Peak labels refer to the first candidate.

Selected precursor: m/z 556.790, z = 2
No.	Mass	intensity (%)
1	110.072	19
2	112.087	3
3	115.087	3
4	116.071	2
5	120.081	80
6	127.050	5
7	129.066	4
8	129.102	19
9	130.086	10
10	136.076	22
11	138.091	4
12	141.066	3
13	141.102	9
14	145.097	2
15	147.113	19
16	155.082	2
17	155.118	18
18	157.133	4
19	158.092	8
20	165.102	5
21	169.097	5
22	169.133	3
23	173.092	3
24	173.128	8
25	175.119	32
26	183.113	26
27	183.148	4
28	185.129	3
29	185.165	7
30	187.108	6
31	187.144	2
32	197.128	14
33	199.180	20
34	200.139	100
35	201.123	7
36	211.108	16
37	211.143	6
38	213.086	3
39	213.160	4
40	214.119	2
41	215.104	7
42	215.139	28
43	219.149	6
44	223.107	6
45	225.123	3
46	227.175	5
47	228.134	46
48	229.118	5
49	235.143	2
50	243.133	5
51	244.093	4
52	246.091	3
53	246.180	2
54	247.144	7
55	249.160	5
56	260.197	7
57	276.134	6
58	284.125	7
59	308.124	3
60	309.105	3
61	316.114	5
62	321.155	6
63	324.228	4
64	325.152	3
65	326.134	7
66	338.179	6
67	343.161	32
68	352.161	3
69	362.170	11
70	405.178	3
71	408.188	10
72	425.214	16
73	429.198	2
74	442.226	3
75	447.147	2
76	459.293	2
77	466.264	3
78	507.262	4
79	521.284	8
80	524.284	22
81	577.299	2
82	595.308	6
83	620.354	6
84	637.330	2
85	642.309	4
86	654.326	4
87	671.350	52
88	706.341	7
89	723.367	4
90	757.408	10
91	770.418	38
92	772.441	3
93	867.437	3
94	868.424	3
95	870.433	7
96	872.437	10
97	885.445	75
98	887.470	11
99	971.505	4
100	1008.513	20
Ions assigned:
y1: 175.119
y2: 338.179
y3: 425.214
y4: 524.284
y5: 671.350
y6: 770.418
y7: 885.445
b2: 228.134
b3: 343.161
b4: 442.226
y1-NH3: 158.092
y2-NH3: 321.155
y3-NH3: 408.188
y5-NH3: 654.326
y7-H2O: 867.437
y7-NH3: 868.424
b2-NH3: 211.108
b3-H2O: 325.152
b3-NH3: 326.134
a2: 200.139
int VS-H2O: 169.097
int VS: 187.108
int LD-CO: 201.123
int DV: 215.104
int VF-CO: 219.149
int LD: 229.118
int VF: 247.144
int DVF: 362.170
immonium R-NH3: 112.087
immonium F: 120.081
immonium Y: 136.076
Call: NLDVFVSYR (firm)
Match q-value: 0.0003 | Stretches of unproven order: N1-L2

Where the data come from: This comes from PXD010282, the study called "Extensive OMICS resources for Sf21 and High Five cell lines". Species in the dataset: Spodoptera frugiperda and Trichoplusia ni. Experimental condition: strain: Sf21; material: cells; extract: tryptic peptides, high pH reversed-phase prefractionated; method: MaxQuant Andromeda peak list, HCD FTMS. Cleaved with trypsin. Fragment peaks have been charge-reduced to 1+ wherever their charge could be determined.